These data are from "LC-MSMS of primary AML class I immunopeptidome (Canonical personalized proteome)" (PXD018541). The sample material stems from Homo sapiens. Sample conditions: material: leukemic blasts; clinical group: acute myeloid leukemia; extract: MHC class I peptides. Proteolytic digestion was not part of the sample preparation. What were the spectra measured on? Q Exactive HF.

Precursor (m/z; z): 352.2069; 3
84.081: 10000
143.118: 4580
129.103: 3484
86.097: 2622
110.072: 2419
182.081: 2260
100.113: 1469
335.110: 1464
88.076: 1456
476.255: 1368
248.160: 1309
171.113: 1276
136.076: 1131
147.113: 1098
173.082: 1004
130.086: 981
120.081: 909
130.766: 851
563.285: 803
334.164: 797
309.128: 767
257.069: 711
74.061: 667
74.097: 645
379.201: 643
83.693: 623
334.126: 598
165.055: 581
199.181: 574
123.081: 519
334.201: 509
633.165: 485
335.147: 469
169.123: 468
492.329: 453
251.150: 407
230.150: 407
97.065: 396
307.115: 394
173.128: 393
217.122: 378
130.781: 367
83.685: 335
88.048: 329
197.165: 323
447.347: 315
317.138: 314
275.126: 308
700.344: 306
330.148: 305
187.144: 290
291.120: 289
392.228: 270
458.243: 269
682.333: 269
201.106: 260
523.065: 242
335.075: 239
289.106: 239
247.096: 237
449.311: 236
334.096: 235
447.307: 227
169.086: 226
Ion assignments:
147.113 y(1)+ +K
74.061 y(1)++
248.160 y(2)+ +T
379.201 y(3)+ +M
476.255 y(4)+ +P
563.285 y(5)+ +S
700.344 y(6)+ +H
492.329 b(4)+
129.103 y(1)-H2O+
130.086 y(1)-NH3+
230.150 y(2)-H2O+
458.243 y(4)-H2O+
682.333 y(6)-H2O+
330.148 internal PMT
84.081 imm. K-NH3
86.097 imm. L/I
110.072 imm. H
Ranked matches:
* KLLHSPMTK [almost certain]
Molecular formula: C47H83N13O12S; Precursor error: -1.5 ppm; Explained intensity: 47%; Protein: Guanine nucleotide-binding protein-like 3-like protein (GNL3L, Q9NVN8); Position in protein: 461-469; Neutral mass: 1053.599 Da; Order taken from the database: K1-L3